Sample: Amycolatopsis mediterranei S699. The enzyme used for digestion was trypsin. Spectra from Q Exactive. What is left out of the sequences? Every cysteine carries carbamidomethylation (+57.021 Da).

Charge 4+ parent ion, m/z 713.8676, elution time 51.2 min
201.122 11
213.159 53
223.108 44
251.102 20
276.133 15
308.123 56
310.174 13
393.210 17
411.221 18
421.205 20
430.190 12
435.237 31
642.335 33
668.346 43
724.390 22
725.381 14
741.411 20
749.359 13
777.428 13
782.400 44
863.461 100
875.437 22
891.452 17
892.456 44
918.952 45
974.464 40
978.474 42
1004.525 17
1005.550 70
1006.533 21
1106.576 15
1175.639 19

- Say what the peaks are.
  internal VT	201.122
b(2)	213.159
internal FQ	276.133
y(2)	310.174
y(3)-H2O	393.210
y(3)	411.221
internal LNSD	430.190
b(6)	642.335
y(11)^2+	668.346
b(7)-NH3	724.390
b(7)	741.411
y(13)^2+	782.400
y(7)	863.461
y(14)^2+	875.437
y(15)^2+	918.952
y(16)-NH3^2+	974.464
y(8)	978.474
y(9)	1106.576

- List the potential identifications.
  VLLNSDVFQSWDITQKDPQQVTYK
Chance of being right: 99%
Runners-up: none in contention

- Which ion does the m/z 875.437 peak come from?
  m/z 875.437 corresponds to y(14)^2+, i.e. the last 14 residues (WDITQKDPQQVTYK), charge 2+.